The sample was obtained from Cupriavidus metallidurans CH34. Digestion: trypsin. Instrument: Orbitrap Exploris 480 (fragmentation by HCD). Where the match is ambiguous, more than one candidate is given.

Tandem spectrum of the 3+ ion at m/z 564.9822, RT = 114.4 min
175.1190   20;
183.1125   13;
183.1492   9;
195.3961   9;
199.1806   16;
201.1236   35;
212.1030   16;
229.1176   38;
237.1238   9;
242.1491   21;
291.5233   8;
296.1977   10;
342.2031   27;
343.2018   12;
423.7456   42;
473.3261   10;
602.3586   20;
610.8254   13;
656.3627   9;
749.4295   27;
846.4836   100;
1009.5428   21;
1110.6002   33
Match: LDLLQTYPFEK[Carbamidomethyl]LR (confidence 70%)
Measured neutral mass: 1691.925 Da
Peaks accounted for: {"y1+": 175.1190, "y3+": 473.3261, "y4+": 602.3586, "y5+": 749.4295, "y6+": 846.4836, "y6++": 423.7456, "y7+": 1009.5428, "y8+": 1110.6002, "b2+": 229.1176, "b3+": 342.2031, "y9-H2O++": 610.8254, "a2+": 201.1236, "internal LQ": 242.1491}